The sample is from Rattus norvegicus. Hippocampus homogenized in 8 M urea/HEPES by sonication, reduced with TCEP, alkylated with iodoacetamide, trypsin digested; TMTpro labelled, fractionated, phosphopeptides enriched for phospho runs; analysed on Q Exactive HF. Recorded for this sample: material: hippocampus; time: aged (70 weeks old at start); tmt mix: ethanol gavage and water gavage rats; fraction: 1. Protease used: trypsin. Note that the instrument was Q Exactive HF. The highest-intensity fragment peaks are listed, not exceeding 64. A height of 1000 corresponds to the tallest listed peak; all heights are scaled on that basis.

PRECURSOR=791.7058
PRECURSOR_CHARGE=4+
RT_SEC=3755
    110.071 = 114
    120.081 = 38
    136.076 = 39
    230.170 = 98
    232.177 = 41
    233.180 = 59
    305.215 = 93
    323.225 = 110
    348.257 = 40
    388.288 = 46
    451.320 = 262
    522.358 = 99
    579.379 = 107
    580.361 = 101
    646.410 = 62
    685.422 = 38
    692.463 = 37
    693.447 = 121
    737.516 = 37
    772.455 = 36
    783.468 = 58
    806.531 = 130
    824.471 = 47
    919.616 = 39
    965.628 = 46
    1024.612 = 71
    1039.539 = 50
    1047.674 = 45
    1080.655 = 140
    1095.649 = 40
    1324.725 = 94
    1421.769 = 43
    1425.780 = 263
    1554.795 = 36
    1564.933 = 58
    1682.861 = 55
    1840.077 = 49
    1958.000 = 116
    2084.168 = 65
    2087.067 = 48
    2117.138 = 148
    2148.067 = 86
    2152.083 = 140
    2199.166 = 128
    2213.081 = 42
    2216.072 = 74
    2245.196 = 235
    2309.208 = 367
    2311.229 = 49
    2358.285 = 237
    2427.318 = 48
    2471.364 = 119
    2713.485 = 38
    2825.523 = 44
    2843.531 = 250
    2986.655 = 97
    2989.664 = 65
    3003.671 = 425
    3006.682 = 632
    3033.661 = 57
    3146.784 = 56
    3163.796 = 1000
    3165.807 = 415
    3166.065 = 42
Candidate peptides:
1. [TMTpro]-K[TMTpro]VEN[Deamidated]EDMNK[TMTpro]DQILLEK[TMTpro]	firm
Modifications: a TMTpro tag on the N-terminus, a TMTpro tag on K1, deamidation on N4, a TMTpro tag on K9 and a TMTpro tag on K16
Precursor error: -0.4 ppm
Bond coverage: 10 of 15
Measured neutral mass: 3162.794 Da
Order not fixed by the main ion series: V2-E3, E5-D6, M7-D10
Ion assignments: 305.215 [cleaved tag], 451.320 [y1], 580.361 [y2], 693.447 [y3], 737.516 [b1], 806.531 [y4], 919.616 [y5], 965.628 [b3], 1047.674 [y6], 1080.655 [b4], 1324.725 [b6], 1840.077 [y10], 2084.168 [y12], 2117.138 [b10], 2199.166 [y13], 2245.196 [b11], 2358.285 [b12], 2471.364 [b13], 2713.485 [b15], 3163.796 [precursor]